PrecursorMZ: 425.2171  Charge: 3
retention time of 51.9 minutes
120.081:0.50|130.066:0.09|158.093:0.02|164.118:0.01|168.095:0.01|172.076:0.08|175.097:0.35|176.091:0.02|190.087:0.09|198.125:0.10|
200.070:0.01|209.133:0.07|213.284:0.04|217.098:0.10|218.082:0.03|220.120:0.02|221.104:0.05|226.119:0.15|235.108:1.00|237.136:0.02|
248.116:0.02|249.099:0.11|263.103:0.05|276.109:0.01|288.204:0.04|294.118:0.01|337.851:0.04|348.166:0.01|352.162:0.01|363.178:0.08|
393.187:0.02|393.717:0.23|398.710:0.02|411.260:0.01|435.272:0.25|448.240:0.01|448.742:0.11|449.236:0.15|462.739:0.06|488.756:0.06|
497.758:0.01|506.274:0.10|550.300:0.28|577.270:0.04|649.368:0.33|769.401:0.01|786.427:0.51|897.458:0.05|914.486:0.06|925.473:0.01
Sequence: DFPQHVDFLR
Assignment confidence: 0.99
Close rivals: n/a
Elemental formula: C59H84N16O16
Calculated mass: 1272.6251 Da
Precursor mass error: +3.4 ppm
Share of listed intensity explained: 76%
Cleavages seen: 7 of 9
Protein match: Large ribosomal subunit protein bL25 (rplY, Q57BY2)
Order not fixed by the main ion series: D1-F2, L9-R10
Annotation:
imm. F 120.08
y1-NH3 158.09
PQ-CO internal 198.13
PQ internal 226.12
a2 235.11
HV internal 237.14
b2 263.10
y2 288.20
y8^3+ 337.85
HVD internal 352.16
PQH internal 363.18
y6^2+ 393.72
y3 435.27
y7-H2O^2+ 448.74
y7-NH3^2+ 449.24
y8-NH3^2+ 497.76
y8^2+ 506.27
y4 550.30
PQHVD internal 577.27
y5 649.37
y6-NH3 769.40
y6 786.43
y7-NH3 897.46
y7 914.49

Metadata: The material is from Brucella abortus. Experimental condition: strain: 104-M; material: cells. Digestion enzyme: trypsin. Mass spectrometer used: Q Exactive.